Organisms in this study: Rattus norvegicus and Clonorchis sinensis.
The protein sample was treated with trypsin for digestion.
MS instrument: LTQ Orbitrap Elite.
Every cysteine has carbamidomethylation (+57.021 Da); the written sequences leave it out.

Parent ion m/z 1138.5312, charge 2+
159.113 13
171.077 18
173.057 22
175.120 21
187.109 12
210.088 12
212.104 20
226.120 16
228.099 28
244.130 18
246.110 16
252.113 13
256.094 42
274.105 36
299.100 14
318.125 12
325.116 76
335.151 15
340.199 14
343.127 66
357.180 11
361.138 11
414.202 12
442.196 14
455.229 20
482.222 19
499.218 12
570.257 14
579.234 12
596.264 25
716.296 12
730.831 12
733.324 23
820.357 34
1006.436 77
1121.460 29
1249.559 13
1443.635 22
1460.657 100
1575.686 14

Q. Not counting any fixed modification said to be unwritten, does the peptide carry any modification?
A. No, there is none to report.

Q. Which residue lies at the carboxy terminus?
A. R = arginine.

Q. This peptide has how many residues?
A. A total of 20 residues.

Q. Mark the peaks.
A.
| m/z | ion |
|---|---|
| 159.113 | internal SV-CO |
| 173.057 | b2 |
| 175.120 | y1 |
| 187.109 | internal SV |
| 212.104 | internal PN |
| 244.130 | internal KD |
| 246.110 | a3 |
| 256.094 | b3-H2O |
| 274.105 | b3 |
| 318.125 | y2-NH3 |
| 335.151 | y2 |
| 340.199 | internal PNK |
| 343.127 | b4-H2O |
| 357.180 | internal GAID |
| 361.138 | b4 |
| 442.196 | b5-H2O |
| 455.229 | internal DPNK |
| 482.222 | y3 |
| 499.218 | b6-H2O |
| 570.257 | b7-H2O |
| 579.234 | y4-NH3 |
| 596.264 | y4 |
| 716.296 | y5-NH3 |
| 730.831 | y11++ |
| 733.324 | y5 |
| 820.357 | y6 |
| 1006.436 | y7 |
| 1121.460 | y8 |
| 1249.559 | y9 |
| 1443.635 | y11-NH3 |
| 1460.657 | y11 |
| 1575.686 | y12 |

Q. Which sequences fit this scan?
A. DGTSVGAIDPNKDWSHNFCR (confidence 99%)

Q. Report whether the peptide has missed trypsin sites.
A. Uncut after K12; total 1.